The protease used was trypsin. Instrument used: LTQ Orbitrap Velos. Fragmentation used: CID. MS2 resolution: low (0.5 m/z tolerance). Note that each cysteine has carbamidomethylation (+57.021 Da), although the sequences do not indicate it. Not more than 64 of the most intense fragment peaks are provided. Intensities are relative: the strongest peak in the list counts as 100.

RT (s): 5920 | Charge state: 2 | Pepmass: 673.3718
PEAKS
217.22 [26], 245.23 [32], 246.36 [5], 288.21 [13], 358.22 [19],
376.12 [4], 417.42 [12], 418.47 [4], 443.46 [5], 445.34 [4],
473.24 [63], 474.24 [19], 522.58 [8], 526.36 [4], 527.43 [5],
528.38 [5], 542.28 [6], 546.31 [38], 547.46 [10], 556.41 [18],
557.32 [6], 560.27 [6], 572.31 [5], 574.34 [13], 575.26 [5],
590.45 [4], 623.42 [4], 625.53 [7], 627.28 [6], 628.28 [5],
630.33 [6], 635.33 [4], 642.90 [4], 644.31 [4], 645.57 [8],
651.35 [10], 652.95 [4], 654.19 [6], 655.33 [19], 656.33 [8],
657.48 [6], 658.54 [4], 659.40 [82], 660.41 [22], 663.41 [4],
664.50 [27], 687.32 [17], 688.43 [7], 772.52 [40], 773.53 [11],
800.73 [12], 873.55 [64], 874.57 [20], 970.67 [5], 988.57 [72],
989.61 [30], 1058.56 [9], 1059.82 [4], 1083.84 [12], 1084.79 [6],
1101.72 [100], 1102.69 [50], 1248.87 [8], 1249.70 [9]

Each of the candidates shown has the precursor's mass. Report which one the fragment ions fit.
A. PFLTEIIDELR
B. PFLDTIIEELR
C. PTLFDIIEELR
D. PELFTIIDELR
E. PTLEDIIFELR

Answer: B

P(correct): 99%
Peaks accounted for:
ion	m/z
a2	217.22
b2	245.23
y2	288.21
b3	358.22
y3	417.42
y3 isotope	418.47
a4	445.34
b4	473.24
b4 isotope	474.24
y4-H2O	528.38
y4	546.31
y4 isotope	547.46
b5-H2O	556.41
b5	574.34
b5 isotope	575.26
y5	659.40
y5 isotope	660.41
parent-H2O 2+	664.50
b6	687.32
b6 isotope	688.43
y6	772.52
y6 isotope	773.53
y7	873.55
y7 isotope	874.57
y8-H2O	970.67
y8	988.57
y8 isotope	989.61
b9	1058.56
y9	1101.72
y9 isotope	1102.69
y10	1248.87